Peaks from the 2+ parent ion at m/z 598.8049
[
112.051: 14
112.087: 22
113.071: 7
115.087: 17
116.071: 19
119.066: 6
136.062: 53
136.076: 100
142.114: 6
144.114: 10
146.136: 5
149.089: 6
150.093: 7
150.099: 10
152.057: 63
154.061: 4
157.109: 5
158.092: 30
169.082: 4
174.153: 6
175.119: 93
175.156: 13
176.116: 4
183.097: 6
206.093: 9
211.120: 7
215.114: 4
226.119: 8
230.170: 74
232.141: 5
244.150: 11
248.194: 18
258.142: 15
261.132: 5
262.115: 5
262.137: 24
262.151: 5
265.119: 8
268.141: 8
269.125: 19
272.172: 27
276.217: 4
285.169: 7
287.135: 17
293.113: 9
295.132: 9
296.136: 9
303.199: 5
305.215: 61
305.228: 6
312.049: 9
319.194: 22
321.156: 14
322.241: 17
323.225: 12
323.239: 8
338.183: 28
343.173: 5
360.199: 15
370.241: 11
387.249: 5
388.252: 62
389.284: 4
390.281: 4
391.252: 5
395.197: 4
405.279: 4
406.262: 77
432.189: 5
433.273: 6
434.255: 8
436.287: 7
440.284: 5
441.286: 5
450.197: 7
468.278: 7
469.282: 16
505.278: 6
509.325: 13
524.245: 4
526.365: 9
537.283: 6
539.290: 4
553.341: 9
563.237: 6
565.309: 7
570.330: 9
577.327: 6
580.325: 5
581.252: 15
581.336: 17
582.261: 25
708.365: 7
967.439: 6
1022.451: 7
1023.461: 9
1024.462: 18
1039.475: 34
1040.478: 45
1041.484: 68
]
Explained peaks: 175.12 (y1), 305.22 (tag ion), 158.09 (y1-NH3), 112.09 (R-NH3 immonium), 360.20 (y3), 708.37 (b4), 433.27 (b1), 577.33 (b3), 232.14 (y2), 343.17 (y3-NH3), 157.11 (y1-H2O), 405.28 (a1), 215.11 (y2-NH3)
Best match: (+304.21)-QSGMEQGR
Posterior probability: 0.90
Modified residues: a TMTpro tag on the N-terminus; Calculated monoisotopic mass: 1195.5940 Da; Error: +1.0 ppm; Cleavages seen: 6 of 7; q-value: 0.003; Measured neutral mass: 1195.595 Da

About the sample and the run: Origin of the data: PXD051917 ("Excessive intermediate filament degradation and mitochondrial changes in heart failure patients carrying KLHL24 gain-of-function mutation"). Species sampled: Homo sapiens. The study asks how a gain-of-function mutation in the ubiquitin ligase adaptor KLHL24 causes heart failure. It compares patient-derived induced pluripotent stem cell cardiomyocytes carrying the mutation with gene-repaired isogenic controls by TMT proteomics, and patient left ventricle tissue with control tissue by label-free proteomics. The digestion used trypsin. Setup: Orbitrap Exploris 480, HCD.